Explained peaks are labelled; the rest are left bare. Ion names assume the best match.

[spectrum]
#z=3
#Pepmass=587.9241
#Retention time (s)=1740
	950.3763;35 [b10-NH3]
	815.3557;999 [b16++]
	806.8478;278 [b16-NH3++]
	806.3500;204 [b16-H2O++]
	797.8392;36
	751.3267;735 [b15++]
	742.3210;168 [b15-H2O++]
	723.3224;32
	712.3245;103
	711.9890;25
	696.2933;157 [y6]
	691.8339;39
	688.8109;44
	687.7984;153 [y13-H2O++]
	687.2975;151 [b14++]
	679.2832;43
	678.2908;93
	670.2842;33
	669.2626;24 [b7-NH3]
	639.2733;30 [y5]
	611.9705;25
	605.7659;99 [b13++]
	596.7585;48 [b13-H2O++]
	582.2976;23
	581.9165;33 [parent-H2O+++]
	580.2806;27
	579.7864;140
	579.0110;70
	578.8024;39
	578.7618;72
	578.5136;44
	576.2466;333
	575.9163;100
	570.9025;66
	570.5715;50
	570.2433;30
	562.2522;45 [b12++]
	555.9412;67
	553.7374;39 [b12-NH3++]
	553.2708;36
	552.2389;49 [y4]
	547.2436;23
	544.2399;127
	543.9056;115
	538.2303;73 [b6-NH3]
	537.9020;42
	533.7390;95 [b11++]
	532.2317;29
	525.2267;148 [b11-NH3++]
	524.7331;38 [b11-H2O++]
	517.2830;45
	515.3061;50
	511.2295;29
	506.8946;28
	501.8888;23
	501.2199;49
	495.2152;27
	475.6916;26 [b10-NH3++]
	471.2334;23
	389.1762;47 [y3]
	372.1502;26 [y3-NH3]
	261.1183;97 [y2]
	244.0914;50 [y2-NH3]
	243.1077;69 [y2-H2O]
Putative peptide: QPSGGQMHSGVGSYQQN
Match probability: 90%
Competing matches: none
Modified residues: none
Precursor error: -1.8 ppm
Matched intensity: 64%
Backbone bonds with an ion: 6 of 16
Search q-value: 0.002
Protein: AT-rich interactive domain-containing protein 1A (Arid1a, A2BH40)
Position in protein: 776-792
Organism: Mus musculus
Observed mass: 1760.750 Da
Termini: one end was not made by the enzyme

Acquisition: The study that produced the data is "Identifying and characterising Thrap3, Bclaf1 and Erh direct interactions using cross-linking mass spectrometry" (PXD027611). Origin (species): Mus musculus. Sample details: strain: mouse embryonic stem cells; material: nuclear extract; treatment: DSSO cross-linking; extract: anti-ARID1A immunoprecipitation, high-pH reversed-phase fractionated. Protease: trypsin. Fragment spectra were generated by CID and measured on Orbitrap Fusion Lumos.